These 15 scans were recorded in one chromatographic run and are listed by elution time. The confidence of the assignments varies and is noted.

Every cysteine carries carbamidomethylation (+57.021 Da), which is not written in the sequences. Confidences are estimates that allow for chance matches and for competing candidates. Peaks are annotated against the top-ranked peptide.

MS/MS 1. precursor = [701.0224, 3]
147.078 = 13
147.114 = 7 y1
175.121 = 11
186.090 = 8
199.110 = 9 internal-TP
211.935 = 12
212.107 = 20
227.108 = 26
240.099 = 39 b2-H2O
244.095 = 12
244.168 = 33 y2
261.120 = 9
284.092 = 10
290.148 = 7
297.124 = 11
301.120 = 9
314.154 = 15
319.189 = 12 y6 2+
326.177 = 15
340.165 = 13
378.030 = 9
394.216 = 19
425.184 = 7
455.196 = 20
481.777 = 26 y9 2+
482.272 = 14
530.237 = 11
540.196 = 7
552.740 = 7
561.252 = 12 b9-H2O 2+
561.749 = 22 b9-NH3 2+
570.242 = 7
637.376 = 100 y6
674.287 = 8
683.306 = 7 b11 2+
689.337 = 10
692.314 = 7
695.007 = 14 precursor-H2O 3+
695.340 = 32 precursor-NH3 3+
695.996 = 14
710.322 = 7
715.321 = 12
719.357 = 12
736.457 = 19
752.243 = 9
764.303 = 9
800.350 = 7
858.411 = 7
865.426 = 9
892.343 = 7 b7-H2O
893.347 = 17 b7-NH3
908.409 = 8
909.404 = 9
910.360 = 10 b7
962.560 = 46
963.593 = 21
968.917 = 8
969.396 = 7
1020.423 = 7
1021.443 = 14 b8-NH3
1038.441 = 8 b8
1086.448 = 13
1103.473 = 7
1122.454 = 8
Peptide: QEQHEEEKTPEVPPAQPK
How sure: fairly confident
Competing matches: none close

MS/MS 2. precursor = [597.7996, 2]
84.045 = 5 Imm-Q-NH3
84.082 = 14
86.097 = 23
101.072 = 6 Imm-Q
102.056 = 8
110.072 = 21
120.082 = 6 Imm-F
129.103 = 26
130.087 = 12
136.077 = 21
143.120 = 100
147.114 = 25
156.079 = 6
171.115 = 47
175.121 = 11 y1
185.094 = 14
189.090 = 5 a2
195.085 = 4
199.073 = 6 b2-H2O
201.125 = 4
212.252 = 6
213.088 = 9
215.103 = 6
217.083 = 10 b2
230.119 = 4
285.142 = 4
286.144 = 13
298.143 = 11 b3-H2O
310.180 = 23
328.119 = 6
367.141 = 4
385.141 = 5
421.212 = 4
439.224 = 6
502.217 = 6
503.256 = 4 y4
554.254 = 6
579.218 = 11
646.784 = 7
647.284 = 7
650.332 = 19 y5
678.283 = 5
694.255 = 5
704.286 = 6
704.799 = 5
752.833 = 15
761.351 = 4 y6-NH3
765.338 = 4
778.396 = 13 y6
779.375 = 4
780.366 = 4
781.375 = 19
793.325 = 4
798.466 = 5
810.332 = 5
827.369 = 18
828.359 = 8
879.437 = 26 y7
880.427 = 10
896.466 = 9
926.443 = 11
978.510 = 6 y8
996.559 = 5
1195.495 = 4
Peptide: DTVTQFDNVR
How sure: confident
Competing matches: none close

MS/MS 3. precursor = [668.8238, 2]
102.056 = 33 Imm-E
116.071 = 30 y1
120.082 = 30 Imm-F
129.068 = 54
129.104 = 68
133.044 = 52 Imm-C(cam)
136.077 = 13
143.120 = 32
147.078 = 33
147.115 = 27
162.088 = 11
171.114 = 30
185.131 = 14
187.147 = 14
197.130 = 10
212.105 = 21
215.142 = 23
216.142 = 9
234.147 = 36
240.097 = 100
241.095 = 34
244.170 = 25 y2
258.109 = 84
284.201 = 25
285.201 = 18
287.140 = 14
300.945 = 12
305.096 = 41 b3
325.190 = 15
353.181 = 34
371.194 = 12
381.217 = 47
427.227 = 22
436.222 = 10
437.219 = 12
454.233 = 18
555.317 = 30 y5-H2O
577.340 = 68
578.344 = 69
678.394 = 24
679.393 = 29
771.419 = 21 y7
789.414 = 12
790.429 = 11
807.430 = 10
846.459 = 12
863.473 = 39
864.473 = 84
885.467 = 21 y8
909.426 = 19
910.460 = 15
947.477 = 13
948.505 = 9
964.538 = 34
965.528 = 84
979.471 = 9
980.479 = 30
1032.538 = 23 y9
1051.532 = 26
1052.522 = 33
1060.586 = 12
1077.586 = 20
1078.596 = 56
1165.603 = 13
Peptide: SGCFNTPSIEKP
How sure: leaning
Competing matches: none close

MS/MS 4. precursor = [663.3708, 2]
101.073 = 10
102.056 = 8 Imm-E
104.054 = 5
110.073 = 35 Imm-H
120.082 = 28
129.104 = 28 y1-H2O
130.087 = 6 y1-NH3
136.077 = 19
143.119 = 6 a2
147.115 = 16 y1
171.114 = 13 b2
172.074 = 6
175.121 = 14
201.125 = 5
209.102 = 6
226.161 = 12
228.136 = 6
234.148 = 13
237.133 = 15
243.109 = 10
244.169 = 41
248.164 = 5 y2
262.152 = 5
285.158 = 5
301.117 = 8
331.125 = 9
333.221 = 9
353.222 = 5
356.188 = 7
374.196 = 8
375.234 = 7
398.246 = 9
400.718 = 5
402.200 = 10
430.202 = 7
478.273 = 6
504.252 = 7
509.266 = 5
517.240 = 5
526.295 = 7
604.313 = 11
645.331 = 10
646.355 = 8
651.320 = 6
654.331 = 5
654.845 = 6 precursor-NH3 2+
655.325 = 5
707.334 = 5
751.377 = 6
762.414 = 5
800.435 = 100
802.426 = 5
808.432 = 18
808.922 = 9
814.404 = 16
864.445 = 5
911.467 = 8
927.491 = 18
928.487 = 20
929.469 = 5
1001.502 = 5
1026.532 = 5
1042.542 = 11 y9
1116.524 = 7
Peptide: VALDLRSHGETK
How sure: fairly confident
Competing matches: none close

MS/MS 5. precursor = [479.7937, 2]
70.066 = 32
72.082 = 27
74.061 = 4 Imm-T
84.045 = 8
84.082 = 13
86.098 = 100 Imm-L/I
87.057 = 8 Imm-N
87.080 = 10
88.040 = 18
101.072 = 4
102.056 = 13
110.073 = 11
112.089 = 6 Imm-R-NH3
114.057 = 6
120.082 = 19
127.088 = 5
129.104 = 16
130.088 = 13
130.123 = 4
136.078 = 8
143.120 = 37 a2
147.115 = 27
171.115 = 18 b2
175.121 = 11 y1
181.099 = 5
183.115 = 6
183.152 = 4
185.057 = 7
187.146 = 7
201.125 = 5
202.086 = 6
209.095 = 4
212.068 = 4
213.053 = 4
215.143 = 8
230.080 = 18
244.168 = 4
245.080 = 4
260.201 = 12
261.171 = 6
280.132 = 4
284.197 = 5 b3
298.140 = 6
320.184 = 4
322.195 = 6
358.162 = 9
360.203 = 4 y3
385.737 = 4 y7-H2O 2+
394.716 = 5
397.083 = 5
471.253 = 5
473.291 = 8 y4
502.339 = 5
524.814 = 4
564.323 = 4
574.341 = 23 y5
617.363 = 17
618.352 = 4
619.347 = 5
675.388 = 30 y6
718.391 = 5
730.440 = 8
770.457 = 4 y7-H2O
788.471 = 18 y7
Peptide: GILTTLNAR
How sure: confident
Competing matches: none close

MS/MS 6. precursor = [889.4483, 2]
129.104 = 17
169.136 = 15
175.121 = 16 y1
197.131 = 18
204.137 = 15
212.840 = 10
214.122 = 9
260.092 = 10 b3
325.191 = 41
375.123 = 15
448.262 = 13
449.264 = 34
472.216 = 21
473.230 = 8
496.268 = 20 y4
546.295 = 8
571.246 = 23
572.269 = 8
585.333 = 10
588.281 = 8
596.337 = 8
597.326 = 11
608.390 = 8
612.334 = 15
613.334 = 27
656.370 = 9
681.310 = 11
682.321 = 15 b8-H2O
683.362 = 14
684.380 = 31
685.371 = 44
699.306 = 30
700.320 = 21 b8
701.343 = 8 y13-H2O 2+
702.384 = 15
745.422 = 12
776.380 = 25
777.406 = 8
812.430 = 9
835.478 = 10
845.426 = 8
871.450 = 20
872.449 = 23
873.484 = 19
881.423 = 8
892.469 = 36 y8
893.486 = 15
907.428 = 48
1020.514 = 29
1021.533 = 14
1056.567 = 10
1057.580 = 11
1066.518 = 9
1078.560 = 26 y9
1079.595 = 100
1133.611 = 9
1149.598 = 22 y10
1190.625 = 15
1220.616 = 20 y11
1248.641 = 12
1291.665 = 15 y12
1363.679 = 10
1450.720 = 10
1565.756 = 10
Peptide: DGSVQAAAWGPELPSHR
How sure: confident
Competing matches: none close

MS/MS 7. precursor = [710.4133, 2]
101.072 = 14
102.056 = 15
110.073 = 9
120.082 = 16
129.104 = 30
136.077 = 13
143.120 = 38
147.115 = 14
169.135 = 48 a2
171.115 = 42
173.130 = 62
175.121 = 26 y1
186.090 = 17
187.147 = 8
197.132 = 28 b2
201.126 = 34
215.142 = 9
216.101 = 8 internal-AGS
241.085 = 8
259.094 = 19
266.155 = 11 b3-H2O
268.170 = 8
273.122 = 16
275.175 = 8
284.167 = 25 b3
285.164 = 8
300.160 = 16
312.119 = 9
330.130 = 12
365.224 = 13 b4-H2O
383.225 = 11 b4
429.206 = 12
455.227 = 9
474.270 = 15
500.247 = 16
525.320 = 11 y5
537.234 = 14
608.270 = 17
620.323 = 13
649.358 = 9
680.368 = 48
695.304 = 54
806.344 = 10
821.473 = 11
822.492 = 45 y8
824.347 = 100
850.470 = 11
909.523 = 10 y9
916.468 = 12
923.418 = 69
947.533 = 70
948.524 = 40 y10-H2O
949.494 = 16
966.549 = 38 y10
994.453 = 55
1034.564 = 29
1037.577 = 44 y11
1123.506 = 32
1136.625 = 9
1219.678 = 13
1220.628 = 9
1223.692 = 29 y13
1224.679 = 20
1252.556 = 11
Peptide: PVSVAGSPLSPGPVR
How sure: confident
Competing matches: none close

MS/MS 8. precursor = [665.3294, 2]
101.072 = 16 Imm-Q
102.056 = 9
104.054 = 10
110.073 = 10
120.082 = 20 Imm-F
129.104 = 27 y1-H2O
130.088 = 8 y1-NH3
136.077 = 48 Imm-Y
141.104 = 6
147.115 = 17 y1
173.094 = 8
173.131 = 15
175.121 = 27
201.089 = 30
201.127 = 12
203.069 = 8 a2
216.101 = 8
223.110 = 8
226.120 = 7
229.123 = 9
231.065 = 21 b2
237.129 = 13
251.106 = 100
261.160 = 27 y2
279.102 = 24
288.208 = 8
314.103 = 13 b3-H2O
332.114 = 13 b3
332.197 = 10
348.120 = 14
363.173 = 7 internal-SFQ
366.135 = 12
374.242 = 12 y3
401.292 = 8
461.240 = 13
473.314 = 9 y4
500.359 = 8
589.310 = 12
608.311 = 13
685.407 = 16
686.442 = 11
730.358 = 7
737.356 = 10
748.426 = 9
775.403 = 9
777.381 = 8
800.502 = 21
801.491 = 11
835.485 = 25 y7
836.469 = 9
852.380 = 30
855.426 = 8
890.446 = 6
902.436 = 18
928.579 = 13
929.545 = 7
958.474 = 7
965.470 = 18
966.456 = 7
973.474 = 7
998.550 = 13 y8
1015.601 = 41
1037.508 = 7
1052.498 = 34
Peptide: DDTYSFQVINK
How sure: confident
Competing matches: none close

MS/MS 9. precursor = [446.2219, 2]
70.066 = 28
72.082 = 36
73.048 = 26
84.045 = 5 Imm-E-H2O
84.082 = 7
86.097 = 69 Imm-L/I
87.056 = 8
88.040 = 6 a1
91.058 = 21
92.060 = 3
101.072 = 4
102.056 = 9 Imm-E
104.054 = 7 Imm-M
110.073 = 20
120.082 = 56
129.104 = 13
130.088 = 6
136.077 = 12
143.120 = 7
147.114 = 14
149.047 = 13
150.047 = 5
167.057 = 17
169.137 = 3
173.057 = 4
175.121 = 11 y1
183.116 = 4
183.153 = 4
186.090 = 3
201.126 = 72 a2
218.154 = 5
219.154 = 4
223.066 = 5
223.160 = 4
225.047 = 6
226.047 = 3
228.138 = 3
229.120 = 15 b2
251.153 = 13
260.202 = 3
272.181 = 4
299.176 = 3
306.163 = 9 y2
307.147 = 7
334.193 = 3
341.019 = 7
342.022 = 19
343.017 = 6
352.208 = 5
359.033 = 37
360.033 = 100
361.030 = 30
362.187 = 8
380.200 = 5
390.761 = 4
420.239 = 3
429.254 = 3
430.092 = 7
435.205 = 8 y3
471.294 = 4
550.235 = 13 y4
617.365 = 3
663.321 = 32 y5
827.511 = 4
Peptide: DILDEMR
How sure: leaning
Competing matches: none close

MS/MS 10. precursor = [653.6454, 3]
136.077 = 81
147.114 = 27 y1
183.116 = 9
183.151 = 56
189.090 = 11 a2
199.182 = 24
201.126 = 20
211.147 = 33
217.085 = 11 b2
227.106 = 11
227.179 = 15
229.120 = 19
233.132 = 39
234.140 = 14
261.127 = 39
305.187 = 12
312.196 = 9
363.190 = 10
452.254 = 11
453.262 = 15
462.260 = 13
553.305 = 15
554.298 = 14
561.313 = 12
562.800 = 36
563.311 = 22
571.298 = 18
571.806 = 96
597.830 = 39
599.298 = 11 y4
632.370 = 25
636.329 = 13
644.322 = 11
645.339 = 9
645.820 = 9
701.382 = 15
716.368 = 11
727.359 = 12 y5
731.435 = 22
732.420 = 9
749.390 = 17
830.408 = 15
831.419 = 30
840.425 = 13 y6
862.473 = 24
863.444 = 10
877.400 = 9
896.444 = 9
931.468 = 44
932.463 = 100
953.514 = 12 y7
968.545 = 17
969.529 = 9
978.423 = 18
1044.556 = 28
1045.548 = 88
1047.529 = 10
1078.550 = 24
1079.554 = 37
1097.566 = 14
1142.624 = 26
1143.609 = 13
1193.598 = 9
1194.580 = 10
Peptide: ESPSDNSSAMLLQWHEK
How sure: leaning
Competing matches: none close

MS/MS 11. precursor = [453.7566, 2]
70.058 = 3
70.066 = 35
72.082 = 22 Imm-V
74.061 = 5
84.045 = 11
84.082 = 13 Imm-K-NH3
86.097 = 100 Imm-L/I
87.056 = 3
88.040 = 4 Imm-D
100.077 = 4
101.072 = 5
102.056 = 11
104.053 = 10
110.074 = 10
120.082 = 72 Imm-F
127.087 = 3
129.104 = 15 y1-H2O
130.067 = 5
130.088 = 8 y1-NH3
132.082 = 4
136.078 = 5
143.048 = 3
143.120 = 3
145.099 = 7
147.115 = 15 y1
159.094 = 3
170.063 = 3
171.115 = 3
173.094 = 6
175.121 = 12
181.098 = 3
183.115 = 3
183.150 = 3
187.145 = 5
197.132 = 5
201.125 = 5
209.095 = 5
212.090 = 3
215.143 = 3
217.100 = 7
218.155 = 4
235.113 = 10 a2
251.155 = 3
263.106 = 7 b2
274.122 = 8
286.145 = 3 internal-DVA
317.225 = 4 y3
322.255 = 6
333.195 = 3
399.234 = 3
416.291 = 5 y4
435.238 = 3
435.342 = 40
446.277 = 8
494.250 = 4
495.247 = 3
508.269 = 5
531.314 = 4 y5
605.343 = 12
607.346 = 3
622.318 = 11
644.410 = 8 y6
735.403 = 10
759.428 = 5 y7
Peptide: FDLDVAVK
How sure: fairly confident
Competing matches: none close

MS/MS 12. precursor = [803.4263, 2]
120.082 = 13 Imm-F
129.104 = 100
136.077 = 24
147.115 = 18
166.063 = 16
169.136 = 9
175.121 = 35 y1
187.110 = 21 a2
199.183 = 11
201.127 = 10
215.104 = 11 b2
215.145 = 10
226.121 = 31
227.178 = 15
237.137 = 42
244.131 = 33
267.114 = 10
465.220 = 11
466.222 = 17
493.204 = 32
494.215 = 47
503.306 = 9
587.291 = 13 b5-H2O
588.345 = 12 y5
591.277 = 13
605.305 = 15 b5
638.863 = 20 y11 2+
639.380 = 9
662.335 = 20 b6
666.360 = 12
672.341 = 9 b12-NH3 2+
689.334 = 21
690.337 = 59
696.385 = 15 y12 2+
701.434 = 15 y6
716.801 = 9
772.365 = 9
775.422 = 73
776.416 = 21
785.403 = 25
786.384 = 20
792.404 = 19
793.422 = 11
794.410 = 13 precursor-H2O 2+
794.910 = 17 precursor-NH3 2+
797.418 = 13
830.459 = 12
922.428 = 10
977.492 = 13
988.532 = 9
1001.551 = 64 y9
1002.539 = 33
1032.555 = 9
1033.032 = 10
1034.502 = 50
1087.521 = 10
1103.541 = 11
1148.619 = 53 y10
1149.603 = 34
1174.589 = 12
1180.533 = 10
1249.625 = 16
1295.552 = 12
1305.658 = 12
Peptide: DVDKFGNEITQLAR
How sure: confident
Competing matches: none close

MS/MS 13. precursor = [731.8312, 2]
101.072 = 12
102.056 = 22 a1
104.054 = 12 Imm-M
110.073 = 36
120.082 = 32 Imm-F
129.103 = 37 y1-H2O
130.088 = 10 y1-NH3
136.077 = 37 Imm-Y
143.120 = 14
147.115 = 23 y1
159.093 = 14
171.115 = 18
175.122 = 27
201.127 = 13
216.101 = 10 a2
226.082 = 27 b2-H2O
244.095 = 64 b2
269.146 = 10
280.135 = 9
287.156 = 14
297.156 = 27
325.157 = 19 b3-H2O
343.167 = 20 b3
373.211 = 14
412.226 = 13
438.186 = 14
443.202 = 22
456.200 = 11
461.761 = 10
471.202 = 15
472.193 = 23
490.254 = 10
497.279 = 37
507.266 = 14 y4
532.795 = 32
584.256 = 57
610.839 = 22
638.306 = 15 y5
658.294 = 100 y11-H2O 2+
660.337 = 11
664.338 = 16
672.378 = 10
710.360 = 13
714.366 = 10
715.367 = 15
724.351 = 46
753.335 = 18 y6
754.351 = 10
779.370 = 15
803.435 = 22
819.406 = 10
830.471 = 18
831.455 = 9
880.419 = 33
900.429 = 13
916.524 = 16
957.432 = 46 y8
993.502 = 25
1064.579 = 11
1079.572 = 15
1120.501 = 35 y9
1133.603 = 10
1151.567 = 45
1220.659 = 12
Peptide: ENVYGFDMSCIK
How sure: confident
Competing matches: none close

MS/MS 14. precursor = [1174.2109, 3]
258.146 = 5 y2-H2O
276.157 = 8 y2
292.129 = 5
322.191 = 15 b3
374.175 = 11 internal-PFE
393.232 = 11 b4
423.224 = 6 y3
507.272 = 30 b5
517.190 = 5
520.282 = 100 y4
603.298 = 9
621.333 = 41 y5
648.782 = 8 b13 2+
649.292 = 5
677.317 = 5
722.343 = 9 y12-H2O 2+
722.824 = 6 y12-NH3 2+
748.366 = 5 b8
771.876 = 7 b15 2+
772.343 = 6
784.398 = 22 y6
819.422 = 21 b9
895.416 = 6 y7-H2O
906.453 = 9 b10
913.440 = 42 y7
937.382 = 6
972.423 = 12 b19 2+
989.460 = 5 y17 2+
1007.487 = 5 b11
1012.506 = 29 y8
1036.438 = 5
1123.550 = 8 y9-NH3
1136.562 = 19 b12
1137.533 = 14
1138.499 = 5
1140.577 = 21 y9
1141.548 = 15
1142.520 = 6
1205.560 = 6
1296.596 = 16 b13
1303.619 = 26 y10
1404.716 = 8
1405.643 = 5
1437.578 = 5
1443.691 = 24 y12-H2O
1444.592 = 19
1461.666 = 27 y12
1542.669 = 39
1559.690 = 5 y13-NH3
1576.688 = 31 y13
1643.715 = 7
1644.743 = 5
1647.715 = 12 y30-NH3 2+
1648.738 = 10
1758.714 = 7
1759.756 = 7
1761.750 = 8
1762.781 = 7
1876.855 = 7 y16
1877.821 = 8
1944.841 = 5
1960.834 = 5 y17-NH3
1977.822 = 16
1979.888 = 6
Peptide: AHIANPSGASTECFVTDNADGTYQVEYTPFEK with an M+1 precursor
How sure: leaning
Competing matches: AHIANPSGASTECFVTDN(+0.98)ADGTYQVEYTPFEK, doubtful

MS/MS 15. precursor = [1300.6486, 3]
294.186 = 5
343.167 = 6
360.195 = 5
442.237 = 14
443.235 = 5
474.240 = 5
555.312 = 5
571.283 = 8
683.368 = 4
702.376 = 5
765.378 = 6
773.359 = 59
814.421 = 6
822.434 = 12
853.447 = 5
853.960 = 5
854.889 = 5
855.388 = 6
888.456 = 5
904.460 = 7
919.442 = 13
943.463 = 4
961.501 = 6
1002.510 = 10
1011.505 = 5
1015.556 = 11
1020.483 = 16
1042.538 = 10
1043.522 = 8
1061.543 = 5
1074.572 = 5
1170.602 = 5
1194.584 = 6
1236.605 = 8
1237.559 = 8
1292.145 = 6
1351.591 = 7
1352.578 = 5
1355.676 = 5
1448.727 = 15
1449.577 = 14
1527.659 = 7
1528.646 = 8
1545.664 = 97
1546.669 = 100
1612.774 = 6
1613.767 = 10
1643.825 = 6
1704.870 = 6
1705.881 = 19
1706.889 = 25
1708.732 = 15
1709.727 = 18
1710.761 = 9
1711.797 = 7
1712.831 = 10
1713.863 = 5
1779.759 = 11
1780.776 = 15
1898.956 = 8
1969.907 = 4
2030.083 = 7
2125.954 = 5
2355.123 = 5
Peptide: unassigned

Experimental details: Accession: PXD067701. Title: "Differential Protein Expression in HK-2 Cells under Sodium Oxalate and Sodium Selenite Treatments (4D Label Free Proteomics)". This sample is of Homo sapiens origin. Sample conditions: strain: HK-2; material: cells. Proteolysis: trypsin. Setup: Q Exactive, HCD.